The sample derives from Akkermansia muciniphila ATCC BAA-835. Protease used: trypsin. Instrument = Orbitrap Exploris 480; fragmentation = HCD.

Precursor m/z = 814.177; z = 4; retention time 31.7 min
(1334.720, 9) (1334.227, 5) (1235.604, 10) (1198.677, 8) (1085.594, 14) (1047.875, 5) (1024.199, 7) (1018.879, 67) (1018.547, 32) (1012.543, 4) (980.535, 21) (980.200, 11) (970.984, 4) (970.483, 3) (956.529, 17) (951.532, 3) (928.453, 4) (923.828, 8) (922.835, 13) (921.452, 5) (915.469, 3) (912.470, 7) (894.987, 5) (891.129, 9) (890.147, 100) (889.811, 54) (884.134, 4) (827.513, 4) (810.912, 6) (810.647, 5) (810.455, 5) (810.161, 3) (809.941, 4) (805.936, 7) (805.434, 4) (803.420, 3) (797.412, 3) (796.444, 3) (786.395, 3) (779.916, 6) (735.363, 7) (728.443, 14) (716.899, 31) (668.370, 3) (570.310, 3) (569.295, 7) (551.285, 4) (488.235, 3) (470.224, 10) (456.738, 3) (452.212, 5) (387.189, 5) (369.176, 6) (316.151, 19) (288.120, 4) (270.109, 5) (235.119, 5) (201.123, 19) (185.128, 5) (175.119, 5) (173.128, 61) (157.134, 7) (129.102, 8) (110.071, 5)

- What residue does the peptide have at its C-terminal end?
  Arginine, symbol R.

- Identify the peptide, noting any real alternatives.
  SLDATVPYYRDALGLGEPHIEEVPTQKVR
Chance of being right: 99%

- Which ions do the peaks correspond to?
  y1 +R = 175.119, y6 = 728.443, y7 +V = 827.513, y9 +EE = 1085.594, y10 +I = 1198.677, y11 2+ +H = 668.370, y12 2+ +P = 716.899, y14 2+ +GE = 809.941, y16 2+ +GL = 894.987, y17 2+ +L = 951.532, y23 3+ = 889.811, y24 3+ +V = 922.835, y26 3+ +AT = 980.200, y27 3+ +D = 1018.547, b2 +SL = 201.123, b3 +D = 316.151, b4 +A = 387.189, b5 +T = 488.235, b4-H2O = 369.176, b5-H2O = 470.224, b6-H2O = 569.295, a2 = 173.128, internal-AL-CO = 157.134, internal-AL = 185.128, internal-PH = 235.119, internal-DAT-H2O = 270.109, internal-DAT = 288.120, imm H = 110.071, y23 3+ isotope = 890.147, y26 3+ isotope = 980.535, y27 3+ isotope = 1018.879

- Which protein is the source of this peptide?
  Methylmalonyl-CoA epimerase (Amuc_0200, B2UM95), residues 14 to 42.

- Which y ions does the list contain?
  y1, y6, y7, y9, y10, y11, y12, y14, y16, y17, y23, y24, y26 and y27.

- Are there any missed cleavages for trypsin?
  Yes, 2: after R10 and K27.